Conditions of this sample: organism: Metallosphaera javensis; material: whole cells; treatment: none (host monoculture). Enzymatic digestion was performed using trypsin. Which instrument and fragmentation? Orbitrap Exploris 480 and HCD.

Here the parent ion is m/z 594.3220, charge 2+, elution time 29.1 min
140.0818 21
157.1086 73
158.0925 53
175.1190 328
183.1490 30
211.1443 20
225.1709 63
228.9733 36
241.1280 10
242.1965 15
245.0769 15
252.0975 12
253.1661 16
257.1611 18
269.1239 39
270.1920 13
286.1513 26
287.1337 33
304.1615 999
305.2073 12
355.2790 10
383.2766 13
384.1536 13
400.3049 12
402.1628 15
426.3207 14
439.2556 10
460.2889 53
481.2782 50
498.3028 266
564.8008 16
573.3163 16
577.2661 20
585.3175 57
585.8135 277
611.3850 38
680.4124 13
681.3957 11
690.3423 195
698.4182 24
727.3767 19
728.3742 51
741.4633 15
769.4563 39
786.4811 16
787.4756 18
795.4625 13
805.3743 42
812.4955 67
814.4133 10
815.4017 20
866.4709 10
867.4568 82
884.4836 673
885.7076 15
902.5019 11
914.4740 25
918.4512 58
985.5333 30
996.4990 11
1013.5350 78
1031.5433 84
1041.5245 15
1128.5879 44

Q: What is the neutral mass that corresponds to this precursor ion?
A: 1186.629 Da, calculated as (m/z − 1.00728) × 2.

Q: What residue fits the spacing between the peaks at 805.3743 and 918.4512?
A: The peaks are 113.0769 apart, matching leucine or isoleucine (L/I) with residue mass 113.0841.

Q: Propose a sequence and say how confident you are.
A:
* RIIDISADER [secure]

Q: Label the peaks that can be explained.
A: y1-H2O 157.11, y1-NH3 158.09, y1 175.12, a2 242.20, int DE 245.08, b2-NH3 253.17, b2 270.19, y2-H2O 286.15, y2-NH3 287.13, y2 304.16, a3 355.28, b3 383.28, y3-NH3 402.16, b4-NH3 481.28, b4 498.30, parent-H2O^2+ 585.32, parent-NH3^2+ 585.81, b5 611.39, b6-H2O 680.41, b6-NH3 681.40, y6 690.34, b6 698.42, a7 741.46, b7 769.46, y7 805.37, b8-H2O 866.47, b8-NH3 867.46, b8 884.48, y8 918.45, a9 985.53, b9-NH3 996.50, b9 1013.54, y9 1031.54

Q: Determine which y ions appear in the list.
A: y1, y2, y6, y7, y8 and y9.

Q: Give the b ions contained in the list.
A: b2, b3, b4, b5, b6, b7, b8 and b9.